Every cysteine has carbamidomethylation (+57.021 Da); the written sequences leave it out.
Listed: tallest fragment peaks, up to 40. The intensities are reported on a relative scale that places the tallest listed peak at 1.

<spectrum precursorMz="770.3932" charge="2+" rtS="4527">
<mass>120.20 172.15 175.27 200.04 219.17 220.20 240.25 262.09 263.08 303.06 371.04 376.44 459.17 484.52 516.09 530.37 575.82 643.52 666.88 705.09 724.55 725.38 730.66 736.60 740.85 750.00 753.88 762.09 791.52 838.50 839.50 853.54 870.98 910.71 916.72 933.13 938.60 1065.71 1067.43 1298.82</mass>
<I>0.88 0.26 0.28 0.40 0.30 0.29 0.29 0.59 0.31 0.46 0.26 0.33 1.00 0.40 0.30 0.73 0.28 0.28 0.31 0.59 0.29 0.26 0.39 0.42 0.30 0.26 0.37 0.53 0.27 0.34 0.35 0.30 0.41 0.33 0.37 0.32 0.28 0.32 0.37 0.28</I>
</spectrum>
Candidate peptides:
1. LDFVQVNYALDSR [99%]
Modifications: none; Formula: C69H106N18O22; Calculated monoisotopic mass: 1538.7729 Da; Error: -0.7 ppm; Matched intensity: 20%; Bond coverage: 6 of 12; Measured neutral mass: 1538.772 Da; Order not fixed by the main ion series: L1-F3, Q5-V6, Y8-D11
What each peak is: imm F = 120.20 | y1 = 175.27 | y2 = 262.09 | b3 = 376.44 | y6 = 724.55 | y7 = 838.50 | y9 = 1065.71

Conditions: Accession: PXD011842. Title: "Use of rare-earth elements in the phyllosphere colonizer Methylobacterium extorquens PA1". The analysed material came from Methylorubrum extorquens PA1. Sample details: strain: PA1; material: bacterial cells; setting: in planta (Arabidopsis thaliana phyllosphere). The proteins were cleaved with trypsin. Fragmentation was carried out by HCD, with Orbitrap Fusion as the instrument. Low-resolution MS/MS; allow 0.5 m/z on fragment masses.